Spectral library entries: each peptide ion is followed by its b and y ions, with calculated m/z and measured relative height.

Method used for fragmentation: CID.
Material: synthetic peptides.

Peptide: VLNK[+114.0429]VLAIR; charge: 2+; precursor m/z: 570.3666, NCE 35
175.119 / 210 "y1"
213.160 / 90 "b2"
285.174 / 10 "b4^2+"
286.200 / 20 "y5^2+"
288.203 / 270 "y2"
327.203 / 60 "b3"
359.240 / 710 "y3"
391.250 / 20 "b6^2+"
407.269 / 110 "y6^2+"
426.769 / 40 "b7^2+"
464.290 / 1000 "y7^2+"
472.324 / 480 "y4"
483.311 / 50 "b8^2+"
520.832 / 400 "y8^2+"
668.409 / 270 "b5"
781.493 / 470 "b6"
813.531 / 220 "y6"
852.530 / 210 "b7"
927.573 / 290 "y7"
965.614 / 490 "b8"

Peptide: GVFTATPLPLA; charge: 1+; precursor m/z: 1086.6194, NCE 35
413.276 / 10 "y4"
510.329 / 510 "y5"
577.298 / 50 "b6"
611.376 / 120 "y6"
674.351 / 30 "b7"
682.413 / 40 "y7"
783.461 / 50 "y8"
787.435 / 590 "b8"
884.488 / 80 "b9"
930.529 / 60 "y9"
997.572 / 1000 "b10"

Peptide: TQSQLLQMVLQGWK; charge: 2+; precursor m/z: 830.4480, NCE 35
317.146 / 30 "b3"
333.192 / 80 "y2"
390.214 / 540 "y3"
445.204 / 80 "b4"
518.272 / 470 "y4"
558.288 / 200 "b5"
631.356 / 820 "y5"
671.372 / 240 "b6"
672.379 / 80 "y11^2+"
715.895 / 140 "y12^2+"
730.425 / 470 "y6"
779.924 / 20 "y13^2+"
799.431 / 260 "b7"
861.465 / 680 "y7"
930.471 / 240 "b8"
989.524 / 1000 "y8"
1029.540 / 450 "b9"
1102.608 / 870 "y9"
1142.624 / 450 "b10"
1215.692 / 370 "y10"
1270.682 / 470 "b11"
1327.704 / 140 "b12"
1343.750 / 160 "y11"
1430.782 / 610 "y12"
1513.783 / 600 "b13"

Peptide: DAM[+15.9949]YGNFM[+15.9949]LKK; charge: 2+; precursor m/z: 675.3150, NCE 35
275.208 / 50 "y2"
334.107 / 230 "b3"
388.292 / 70 "y3"
497.170 / 20 "b4"
508.765 / 110 "y8^2+"
535.327 / 70 "y4"
554.192 / 70 "b5"
582.283 / 340 "y9^2+"
602.262 / 50 "b10^2+"
617.802 / 1000 "y10^2+"
668.234 / 20 "b6"
682.396 / 60 "y5"
796.439 / 110 "y6"
815.303 / 40 "b7"
853.460 / 540 "y7"
962.338 / 40 "b8"
1016.523 / 520 "y8"
1075.422 / 80 "b9"
1163.559 / 10 "y9"
1203.517 / 60 "b10"

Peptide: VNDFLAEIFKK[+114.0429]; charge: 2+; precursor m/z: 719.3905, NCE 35
214.119 / 10 "b2"
261.156 / 240 "y1"
329.146 / 160 "b3"
389.251 / 310 "y2"
389.727 / 70 "y5^2+"
476.214 / 100 "b4"
536.319 / 720 "y3"
555.321 / 40 "y8^2+"
589.298 / 220 "b5"
612.835 / 80 "y9^2+"
649.403 / 620 "y4"
660.335 / 130 "b6"
669.856 / 120 "y10^2+"
778.446 / 560 "y5"
789.378 / 190 "b7"
849.483 / 1000 "y6"
902.462 / 270 "b8"
962.567 / 410 "y7"
1049.530 / 180 "b9"
1109.635 / 120 "y8"
1177.625 / 110 "b10"
1224.662 / 110 "y9"

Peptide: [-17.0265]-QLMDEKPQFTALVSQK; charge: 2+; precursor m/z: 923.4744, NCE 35
356.164 / 40 "b3"
362.203 / 80 "y3"
461.272 / 70 "y4"
471.191 / 70 "b4"
559.814 / 70 "y10^2+"
574.356 / 40 "y5"
600.233 / 30 "b5"
601.282 / 10 "b10^2+"
623.861 / 110 "y11^2+"
636.800 / 10 "b11^2+"
645.393 / 50 "y6"
688.383 / 330 "y12^2+"
693.342 / 20 "b12^2+"
728.328 / 20 "b6"
745.896 / 30 "y13^2+"
746.441 / 110 "y7"
786.392 / 20 "b14^2+"
811.416 / 30 "y14^2+"
825.381 / 20 "b7"
850.422 / 10 "b15^2+"
867.958 / 10 "y15^2+"
893.509 / 90 "y8"
953.440 / 20 "b8"
1021.568 / 20 "y9"
1100.508 / 60 "b9"
1118.620 / 1000 "y10"
1201.556 / 10 "b10"
1246.715 / 50 "y11"
1272.593 / 40 "b11"
1385.677 / 50 "b12"
1484.745 / 70 "b13"
1571.777 / 10 "b14"
1699.836 / 20 "b15"

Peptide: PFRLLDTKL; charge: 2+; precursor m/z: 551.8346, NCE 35
245.128 / 10 "b2"
260.197 / 40 "y2"
361.245 / 500 "y3"
371.716 / 10 "b6^2+"
401.230 / 30 "b3"
422.240 / 20 "b7^2+"
429.774 / 20 "y7^2+"
476.271 / 50 "y4"
486.287 / 710 "b8^2+"
503.308 / 10 "y8^2+"
514.314 / 30 "b4"
627.398 / 110 "b5"
742.425 / 1000 "b6"
843.472 / 190 "b7"
858.541 / 10 "y7"
971.567 / 10 "b8"

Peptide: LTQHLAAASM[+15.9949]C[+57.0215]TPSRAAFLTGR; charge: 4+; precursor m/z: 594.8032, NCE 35
175.119 / 14 "y1"
215.139 / 28 "b2"
232.140 / 42 "y2"
297.174 / 56 "y5^2+"
332.692 / 28 "y6^2+"
333.188 / 141 "y3"
343.198 / 28 "b3"
359.205 / 70 "y10^3+"
368.211 / 42 "y7^2+"
392.888 / 28 "y11^3+"
403.730 / 141 "b8^2+"
446.272 / 225 "y4"
447.246 / 127 "b9^2+"
480.257 / 85 "b4"
489.778 / 99 "y9^2+"
495.243 / 225 "y13^3+"
520.763 / 197 "b10^2+"
524.254 / 563 "y14^3+"
538.304 / 972 "y10^2+"
547.933 / 324 "y15^3+"
571.612 / 183 "y16^3+"
588.828 / 338 "y11^2+"
644.314 / 141 "b18^3+"
651.302 / 239 "b12^2+"
664.378 / 141 "y6"
668.843 / 1000 "y12^2+"
678.672 / 85 "y19^3+"
682.008 / 141 "b19^3+"
699.829 / 282 "b13^2+"
715.691 / 324 "b20^3+"
721.358 / 197 "y20^3+"
734.698 / 99 "b21^3+"
735.415 / 183 "y7"
742.361 / 380 "y13^2+"
743.345 / 169 "b14^2+"
755.041 / 113 "y21^3+"
785.877 / 465 "y14^2+"
806.452 / 268 "b8"
821.395 / 127 "y15^2+"
856.914 / 268 "y16^2+"
892.433 / 239 "y17^2+"
893.484 / 155 "b9"
965.967 / 85 "b18^2+"
978.548 / 28 "y9"
1022.509 / 28 "b19^2+"
1040.519 / 28 "b10"

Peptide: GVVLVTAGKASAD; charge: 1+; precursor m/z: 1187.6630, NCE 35
369.250 / 20 "b4"
468.318 / 70 "b5"
491.246 / 60 "y5"
548.267 / 140 "y6"
569.366 / 100 "b6"
619.305 / 100 "y7"
640.403 / 120 "b7"
697.424 / 140 "b8"
720.352 / 230 "y8"
819.421 / 110 "y9"
825.519 / 160 "b9"
896.556 / 1000 "b10"
932.505 / 80 "y10"
983.588 / 440 "b11"
1031.573 / 50 "y11"
1054.625 / 670 "b12"

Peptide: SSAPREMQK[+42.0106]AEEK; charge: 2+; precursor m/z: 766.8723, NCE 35
276.155 / 150 "y2"
387.703 / 20 "y6^2+"
405.198 / 80 "y3"
476.235 / 220 "y4"
499.262 / 50 "b5"
529.258 / 80 "b9^2+"
564.777 / 50 "b10^2+"
595.795 / 20 "y9^2+"
628.305 / 130 "b6"
629.298 / 60 "b11^2+"
644.322 / 250 "y10^2+"
646.341 / 190 "y5"
679.840 / 140 "y11^2+"
693.820 / 60 "b12^2+"
723.356 / 70 "y12^2+"
759.345 / 150 "b7"
887.404 / 310 "b8"
905.440 / 130 "y7"
1034.482 / 70 "y8"
1057.510 / 520 "b9"
1128.547 / 520 "b10"
1190.583 / 10 "y9"
1257.589 / 1000 "b11"
1287.636 / 50 "y10"
1358.673 / 40 "y11"
1386.632 / 520 "b12"

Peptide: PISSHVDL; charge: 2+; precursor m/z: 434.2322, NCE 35
132.102 / 20 "y1"
211.144 / 210 "b2"
247.129 / 190 "y2"
261.637 / 100 "b5^2+"
298.176 / 20 "b3"
311.171 / 160 "b6^2+"
346.197 / 70 "y3"
368.685 / 1000 "b7^2+"
385.208 / 10 "b4"
483.256 / 30 "y4"
522.267 / 240 "b5"
570.288 / 30 "y5"
621.336 / 260 "b6"
657.320 / 780 "y6"
736.362 / 80 "b7"
770.404 / 90 "y7"